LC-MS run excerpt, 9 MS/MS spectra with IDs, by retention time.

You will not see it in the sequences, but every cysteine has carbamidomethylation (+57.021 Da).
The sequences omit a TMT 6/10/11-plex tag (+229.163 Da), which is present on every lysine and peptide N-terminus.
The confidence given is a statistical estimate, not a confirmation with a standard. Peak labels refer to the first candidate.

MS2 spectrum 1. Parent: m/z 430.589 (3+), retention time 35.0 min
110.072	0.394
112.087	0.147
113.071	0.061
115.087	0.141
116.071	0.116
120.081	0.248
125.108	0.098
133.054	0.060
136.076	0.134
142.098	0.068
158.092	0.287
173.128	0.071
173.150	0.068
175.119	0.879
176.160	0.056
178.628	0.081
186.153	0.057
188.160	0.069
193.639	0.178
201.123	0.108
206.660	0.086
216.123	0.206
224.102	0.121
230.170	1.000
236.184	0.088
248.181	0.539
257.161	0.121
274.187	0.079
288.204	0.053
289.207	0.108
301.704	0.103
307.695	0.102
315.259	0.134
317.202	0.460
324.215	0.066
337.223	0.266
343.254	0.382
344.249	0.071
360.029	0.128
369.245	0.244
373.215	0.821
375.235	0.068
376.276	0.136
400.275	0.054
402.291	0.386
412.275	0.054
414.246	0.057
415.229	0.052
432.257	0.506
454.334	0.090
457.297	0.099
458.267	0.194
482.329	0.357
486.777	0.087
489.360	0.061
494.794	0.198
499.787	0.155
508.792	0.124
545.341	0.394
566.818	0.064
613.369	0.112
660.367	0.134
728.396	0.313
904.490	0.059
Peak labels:
175.119 y1
274.187 y2
375.235 y3
432.257 y4
545.341 y5
660.367 y6
904.490 y8
193.639 b1++
373.215 b4++
458.267 b6++
508.792 b7++
158.092 y1-NH3
257.161 y2-NH3
414.246 y4-H2O
415.229 y4-NH3
482.329 b2-NH3
613.369 b3-NH3
728.396 b4-NH3
499.787 b7-H2O++
112.087 Imm-R-NH3
230.170 intact tag
Top hit: RLMDIGTVR
Posterior probability: 99%
Also possible: none close
Bond coverage: 7 of 8 | Neutral mass: 1288.745 Da

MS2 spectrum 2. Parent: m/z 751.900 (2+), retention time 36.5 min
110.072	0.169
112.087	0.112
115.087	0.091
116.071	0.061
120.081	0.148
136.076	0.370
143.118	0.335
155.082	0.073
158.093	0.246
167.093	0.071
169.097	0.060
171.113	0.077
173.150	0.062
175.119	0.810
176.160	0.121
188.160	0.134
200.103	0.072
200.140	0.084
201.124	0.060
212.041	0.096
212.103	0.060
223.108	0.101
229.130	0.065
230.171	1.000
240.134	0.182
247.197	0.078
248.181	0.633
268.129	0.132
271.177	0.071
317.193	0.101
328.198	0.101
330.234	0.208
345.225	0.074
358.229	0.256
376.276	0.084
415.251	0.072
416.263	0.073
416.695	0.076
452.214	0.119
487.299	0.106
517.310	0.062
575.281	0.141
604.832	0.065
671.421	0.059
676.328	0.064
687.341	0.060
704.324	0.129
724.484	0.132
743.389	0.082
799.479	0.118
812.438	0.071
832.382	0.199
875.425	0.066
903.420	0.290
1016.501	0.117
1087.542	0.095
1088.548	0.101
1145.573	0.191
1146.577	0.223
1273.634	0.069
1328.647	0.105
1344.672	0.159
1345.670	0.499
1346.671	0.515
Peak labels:
175.119 y1
345.225 y3
416.263 y4
487.299 y5
671.421 y7
799.479 y8
1088.548 y10
1145.573 y11
358.229 b1
415.251 b2
575.281 b3
704.324 b4
832.382 b5
903.420 b6
1016.501 b7
1087.542 b8
158.093 y1-NH3
271.177 y2-NH3
328.198 y3-NH3
330.234 a1
676.328 a4
875.425 a6
743.389 precursor-NH3++
200.103 internal AAG
112.087 Imm-R-NH3
230.171 intact tag
1146.577 y11 13C
Top hit: QGCEQAIAAGLR
Posterior probability: 99%
Also possible: none close
Bond coverage: 10 of 11 | Neutral mass: 1501.785 Da

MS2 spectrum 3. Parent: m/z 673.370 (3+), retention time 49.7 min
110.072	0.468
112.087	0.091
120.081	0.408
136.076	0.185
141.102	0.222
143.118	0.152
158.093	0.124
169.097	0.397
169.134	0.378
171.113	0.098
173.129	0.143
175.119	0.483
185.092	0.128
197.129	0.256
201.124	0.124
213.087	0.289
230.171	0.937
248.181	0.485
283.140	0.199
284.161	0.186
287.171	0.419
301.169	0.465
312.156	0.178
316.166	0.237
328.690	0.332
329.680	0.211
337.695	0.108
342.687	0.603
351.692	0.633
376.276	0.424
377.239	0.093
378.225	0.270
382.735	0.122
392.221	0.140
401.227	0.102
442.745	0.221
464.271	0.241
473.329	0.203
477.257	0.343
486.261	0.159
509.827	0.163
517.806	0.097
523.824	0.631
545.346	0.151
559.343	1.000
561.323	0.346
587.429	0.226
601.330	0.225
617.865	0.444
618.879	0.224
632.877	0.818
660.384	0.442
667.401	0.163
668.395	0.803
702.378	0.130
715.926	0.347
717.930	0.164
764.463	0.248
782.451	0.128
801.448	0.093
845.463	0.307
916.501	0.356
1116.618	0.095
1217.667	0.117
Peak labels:
175.119 y1
660.384 y6
845.463 y8
916.501 y9
1116.618 y11
1217.667 y12
377.239 b1
464.271 b2
601.330 b3
301.169 b3++
702.378 b4
351.692 b4++
801.448 b5
401.227 b5++
158.093 y1-NH3
342.687 b4-H2O++
392.221 b5-H2O++
442.745 b6-H2O++
486.261 b7-H2O++
283.140 internal GQP
316.166 internal PAF
110.072 Imm-H
112.087 Imm-R-NH3
120.081 Imm-F
230.171 intact tag
Top hit: FSHTVTSIAGQPAFVAR
Posterior probability: 99%
Also possible: none close
Bond coverage: 10 of 16 | Neutral mass: 2017.088 Da

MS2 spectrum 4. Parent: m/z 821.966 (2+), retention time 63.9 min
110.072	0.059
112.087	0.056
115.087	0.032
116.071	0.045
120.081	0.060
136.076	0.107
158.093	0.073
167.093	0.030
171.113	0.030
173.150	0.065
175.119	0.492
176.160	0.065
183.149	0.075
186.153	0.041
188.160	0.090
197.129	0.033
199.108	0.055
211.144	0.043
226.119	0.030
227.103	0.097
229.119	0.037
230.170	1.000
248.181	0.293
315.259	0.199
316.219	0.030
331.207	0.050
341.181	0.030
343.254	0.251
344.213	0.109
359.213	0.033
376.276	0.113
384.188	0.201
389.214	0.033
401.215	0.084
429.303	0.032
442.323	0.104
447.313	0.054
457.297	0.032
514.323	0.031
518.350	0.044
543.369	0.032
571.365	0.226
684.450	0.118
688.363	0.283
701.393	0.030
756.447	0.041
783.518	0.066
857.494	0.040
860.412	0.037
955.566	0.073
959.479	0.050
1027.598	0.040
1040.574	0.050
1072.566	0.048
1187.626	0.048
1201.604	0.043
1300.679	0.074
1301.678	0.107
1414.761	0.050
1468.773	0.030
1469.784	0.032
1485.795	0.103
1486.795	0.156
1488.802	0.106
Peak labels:
175.119 y1
401.215 y3
688.363 y6
860.412 y8
959.479 y9
1072.566 y10
1201.604 y11
1300.679 y12
343.254 b1
442.323 b2
571.365 b3
684.450 b4
783.518 b5
955.566 b7
158.093 y1-NH3
384.188 y3-NH3
315.259 a1
543.369 a3
112.087 Imm-R-NH3
230.170 intact tag
1301.678 y12 13C
Top hit: IVEIVGDSSLPER
Posterior probability: 99%
Also possible: none close
Bond coverage: 8 of 12 | Neutral mass: 1641.917 Da
Probably co-isolated: NLGLETVAVEVDR (2+, m/z 822.46): y3 389.214, b2 457.297, b5 756.447, b6 857.494, b8 1027.598, y11 1187.626

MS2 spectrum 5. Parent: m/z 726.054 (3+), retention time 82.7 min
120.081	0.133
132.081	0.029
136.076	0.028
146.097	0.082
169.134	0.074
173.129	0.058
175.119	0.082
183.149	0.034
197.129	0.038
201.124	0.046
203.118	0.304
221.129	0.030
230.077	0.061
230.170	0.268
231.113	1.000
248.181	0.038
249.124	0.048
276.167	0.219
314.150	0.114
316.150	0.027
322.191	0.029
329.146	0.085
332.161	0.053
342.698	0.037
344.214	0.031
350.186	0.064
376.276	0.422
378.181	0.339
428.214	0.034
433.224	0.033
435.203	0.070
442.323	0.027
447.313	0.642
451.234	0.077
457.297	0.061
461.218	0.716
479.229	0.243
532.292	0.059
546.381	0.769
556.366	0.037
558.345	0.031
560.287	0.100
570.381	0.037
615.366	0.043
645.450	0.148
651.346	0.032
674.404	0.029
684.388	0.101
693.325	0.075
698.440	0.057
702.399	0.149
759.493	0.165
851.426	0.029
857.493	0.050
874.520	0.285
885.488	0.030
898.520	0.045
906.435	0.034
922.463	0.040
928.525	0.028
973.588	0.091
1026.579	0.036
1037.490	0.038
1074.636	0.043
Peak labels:
175.119 y1
276.167 y2
651.346 y5
851.426 y7
922.463 y8
1037.490 y9
344.214 b1
457.297 b2
558.345 b3
615.366 b4
702.399 b5
898.520 b7
1026.579 b9
684.388 b5-H2O
674.404 a5
120.081 Imm-F
230.170 intact tag
Top hit: NITGSPVAGLDAAELFDTR
Posterior probability: 90%
Also possible: none close
Bond coverage: 13 of 18 | Neutral mass: 2175.140 Da

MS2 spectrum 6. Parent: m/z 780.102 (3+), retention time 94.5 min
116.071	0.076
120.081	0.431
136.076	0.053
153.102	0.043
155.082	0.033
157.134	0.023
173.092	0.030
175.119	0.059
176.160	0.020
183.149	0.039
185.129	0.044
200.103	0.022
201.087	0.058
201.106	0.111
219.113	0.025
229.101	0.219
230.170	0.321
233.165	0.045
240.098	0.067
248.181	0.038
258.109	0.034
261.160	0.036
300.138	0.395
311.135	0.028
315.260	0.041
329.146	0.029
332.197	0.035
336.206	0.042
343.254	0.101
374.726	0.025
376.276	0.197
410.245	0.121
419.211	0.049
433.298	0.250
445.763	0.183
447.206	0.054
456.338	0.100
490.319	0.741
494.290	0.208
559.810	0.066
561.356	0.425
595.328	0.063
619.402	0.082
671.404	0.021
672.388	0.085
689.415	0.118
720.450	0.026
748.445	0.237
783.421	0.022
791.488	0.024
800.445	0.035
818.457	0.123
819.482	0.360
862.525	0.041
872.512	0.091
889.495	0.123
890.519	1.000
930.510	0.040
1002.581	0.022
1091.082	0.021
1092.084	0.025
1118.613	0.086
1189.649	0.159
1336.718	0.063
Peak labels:
376.276 y1
433.298 y2
490.319 y3
561.356 y4
689.415 y5
818.457 y6
889.495 y7
1002.581 y8
343.254 b1
456.338 b2
619.402 b3
748.445 b4
819.482 b5
890.519 b6
1118.613 b8
1189.649 b9
1336.718 b10
672.388 y5-NH3
800.445 y6-H2O
872.512 b6-H2O
315.260 a1
720.450 a4
791.488 a5
862.525 a6
157.134 internal LA-CO
173.092 internal EA-CO
185.129 internal LA
200.103 internal QA
201.087 internal EA
201.106 internal PM-CO
219.113 internal AF
229.101 internal PM
233.165 internal FL-CO
240.098 internal EQ-H2O
258.109 internal EQ
261.160 internal FL
300.138 internal APM
311.135 internal AEQ-H2O
329.146 internal AEQ
332.197 internal AFL
447.206 internal PMAF
120.081 Imm-F
136.076 Imm-Y
230.170 intact tag
Top hit: LLYEAAPMAFLAEQAGGK
Posterior probability: 99%
Also possible: none close
Bond coverage: 16 of 17 | Neutral mass: 2337.284 Da

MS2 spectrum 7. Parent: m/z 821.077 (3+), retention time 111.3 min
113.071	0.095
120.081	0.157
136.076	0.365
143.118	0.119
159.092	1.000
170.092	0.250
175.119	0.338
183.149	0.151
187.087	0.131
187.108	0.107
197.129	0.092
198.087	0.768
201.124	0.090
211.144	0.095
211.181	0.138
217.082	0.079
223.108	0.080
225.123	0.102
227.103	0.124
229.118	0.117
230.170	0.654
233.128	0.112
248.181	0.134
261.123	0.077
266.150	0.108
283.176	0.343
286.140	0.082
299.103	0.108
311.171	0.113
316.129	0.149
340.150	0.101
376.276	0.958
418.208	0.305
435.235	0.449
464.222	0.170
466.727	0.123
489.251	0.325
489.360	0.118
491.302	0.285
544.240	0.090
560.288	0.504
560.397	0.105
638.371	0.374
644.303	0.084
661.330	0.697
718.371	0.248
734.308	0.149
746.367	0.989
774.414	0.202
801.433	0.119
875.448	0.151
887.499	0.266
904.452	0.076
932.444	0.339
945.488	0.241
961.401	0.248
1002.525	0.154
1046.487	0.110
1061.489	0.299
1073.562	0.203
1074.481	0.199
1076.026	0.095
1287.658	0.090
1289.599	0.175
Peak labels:
175.119 y1
435.235 y3
661.330 y5
774.414 y6
887.499 y7
1002.525 y8
1073.562 y9
1287.658 y11
489.251 b3
560.288 b4
746.367 b5
932.444 b6
1061.489 b7
1289.599 b9
418.208 y3-NH3
644.303 y5-NH3
718.371 a5
904.452 a6
183.149 internal LP-CO
201.124 internal LD-CO
211.144 internal LP
227.103 internal PE
229.118 internal LD
233.128 internal PY-CO
261.123 internal PY
286.140 internal DVA
316.129 internal WE
544.240 internal WELD
136.076 Imm-Y
159.092 Imm-W
230.170 intact tag
Top hit: GSDAWWELDVADLLPEPYR
Posterior probability: 99%
Also possible: none close
Bond coverage: 14 of 18 | Neutral mass: 2460.209 Da

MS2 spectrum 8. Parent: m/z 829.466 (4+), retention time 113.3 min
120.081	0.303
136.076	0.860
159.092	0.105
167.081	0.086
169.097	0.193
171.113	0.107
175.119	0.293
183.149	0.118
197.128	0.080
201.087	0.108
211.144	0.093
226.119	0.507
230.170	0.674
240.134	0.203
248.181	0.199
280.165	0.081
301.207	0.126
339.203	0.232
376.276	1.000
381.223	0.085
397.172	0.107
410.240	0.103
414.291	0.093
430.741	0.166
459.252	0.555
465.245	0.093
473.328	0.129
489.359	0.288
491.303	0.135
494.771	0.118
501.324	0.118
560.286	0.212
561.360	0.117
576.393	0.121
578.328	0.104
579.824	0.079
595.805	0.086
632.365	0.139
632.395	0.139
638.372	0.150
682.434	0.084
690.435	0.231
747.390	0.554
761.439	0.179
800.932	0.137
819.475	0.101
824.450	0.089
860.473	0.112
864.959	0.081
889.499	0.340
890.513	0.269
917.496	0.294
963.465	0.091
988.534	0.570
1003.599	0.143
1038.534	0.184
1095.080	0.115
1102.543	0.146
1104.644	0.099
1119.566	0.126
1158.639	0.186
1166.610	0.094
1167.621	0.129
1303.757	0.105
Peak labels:
376.276 y1
489.359 y2
576.393 y3
690.435 y4
819.475 y5
410.240 y5++
890.513 y6
1003.599 y7
1104.644 y8
501.324 b3
632.365 b4
747.390 b5
860.473 b6
917.496 b7
988.534 b8
1158.639 b10
473.328 a3
889.499 a7
169.097 internal PA
171.113 internal LG
183.149 internal LP-CO
201.087 internal AE
211.144 internal LP
226.119 internal PQ
240.134 internal PAA
339.203 internal PQI
465.245 internal PAAPQ
578.328 internal PAAPQI
136.076 Imm-Y
230.170 intact tag
Top hit: SALMDLGAIGYLPAAPQIAQTLAENSLK
Posterior probability: 99%
Also possible: none close
Bond coverage: 15 of 27 | Neutral mass: 3313.835 Da

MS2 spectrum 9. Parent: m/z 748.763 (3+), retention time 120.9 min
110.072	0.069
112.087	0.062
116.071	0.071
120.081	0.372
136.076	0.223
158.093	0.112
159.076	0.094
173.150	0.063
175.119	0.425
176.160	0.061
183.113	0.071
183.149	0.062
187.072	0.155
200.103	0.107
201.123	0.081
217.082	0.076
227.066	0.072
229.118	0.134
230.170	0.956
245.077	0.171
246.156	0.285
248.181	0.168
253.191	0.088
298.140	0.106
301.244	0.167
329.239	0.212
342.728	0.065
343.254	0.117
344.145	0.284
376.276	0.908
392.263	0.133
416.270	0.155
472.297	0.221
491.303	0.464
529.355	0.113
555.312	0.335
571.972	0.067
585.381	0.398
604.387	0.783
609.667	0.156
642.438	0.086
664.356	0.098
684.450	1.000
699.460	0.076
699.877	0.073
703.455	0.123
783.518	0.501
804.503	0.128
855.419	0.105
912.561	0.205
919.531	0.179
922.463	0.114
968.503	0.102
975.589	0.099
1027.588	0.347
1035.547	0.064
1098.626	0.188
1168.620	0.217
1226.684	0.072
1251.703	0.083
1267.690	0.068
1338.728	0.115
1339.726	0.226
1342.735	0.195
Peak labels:
376.276 y1
491.303 y2
246.156 y2++
604.387 y3
703.455 y4
804.503 y5
919.531 y6
343.254 b1
472.297 b2
585.381 b3
684.450 b4
783.518 b5
912.561 b6
1027.588 b7
1098.626 b8
1226.684 b9
159.076 internal DA-CO
183.113 internal TV-H2O
187.072 internal DA
200.103 internal AQ
201.123 internal TV
217.082 internal DT
227.066 internal ED-H2O
229.118 internal VE
245.077 internal ED
344.145 internal VED
230.170 intact tag
Top hit: LEIVVEDAQVDTVIDK
Posterior probability: 99%
Also possible: none close
Bond coverage: 15 of 15 | Neutral mass: 2243.267 Da

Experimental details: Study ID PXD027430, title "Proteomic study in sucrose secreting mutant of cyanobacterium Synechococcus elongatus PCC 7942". The sample originates from Synechococcus elongatus PCC 7942 = FACHB-805. Experimental condition: strain: PCC 7942. Peptides were generated by digestion with trypsin. The measurements were made on Q Exactive HF.